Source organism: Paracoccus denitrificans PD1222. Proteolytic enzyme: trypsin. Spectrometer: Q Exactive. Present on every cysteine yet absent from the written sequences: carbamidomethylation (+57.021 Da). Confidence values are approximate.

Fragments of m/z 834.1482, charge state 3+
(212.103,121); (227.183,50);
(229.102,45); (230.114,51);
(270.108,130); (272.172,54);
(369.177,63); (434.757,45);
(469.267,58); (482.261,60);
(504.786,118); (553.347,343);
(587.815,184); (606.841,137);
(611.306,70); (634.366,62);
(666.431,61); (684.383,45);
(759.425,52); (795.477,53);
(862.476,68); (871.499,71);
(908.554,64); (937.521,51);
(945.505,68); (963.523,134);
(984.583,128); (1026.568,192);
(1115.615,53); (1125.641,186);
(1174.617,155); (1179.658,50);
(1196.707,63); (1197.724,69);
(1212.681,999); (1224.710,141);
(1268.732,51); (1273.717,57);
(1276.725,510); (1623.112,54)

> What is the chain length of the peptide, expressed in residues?
23 amino acid residues.

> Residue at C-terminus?
Arginine (R).

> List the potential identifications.
  RDLIWLASAVVPGDVLEIPALPR (confidence 99%)

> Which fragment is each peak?
m/z 272.172: y(2)
m/z 553.347: y(5)
m/z 666.431: y(6)
m/z 795.477: y(7)
m/z 908.554: y(8)
m/z 1179.658: y(11)
m/z 1276.725: y(12)
m/z 684.383: b(5)
m/z 434.757: b(7)++
m/z 1026.568: b(9)
m/z 1125.641: b(10)
m/z 1224.710: b(11)
m/z 937.521: b(8)-H2O
m/z 469.267: b(8)-H2O++
m/z 504.786: b(9)-H2O++
m/z 212.103: internal-ASA-H2O
m/z 230.114: internal-ASA
m/z 270.108: internal-PGD
m/z 369.177: internal-VPGD
m/z 482.261: internal-PGDVL
m/z 611.306: internal-PGDVLE
Looks chimeric with: NGIHIVDLTQTVPMLDAALQVVR (3+, m/z 835.13): b(6) 634.366, b(8) 862.476, y(8) 871.499, b(9) 963.523, y(9) 984.583, y(11) 1212.681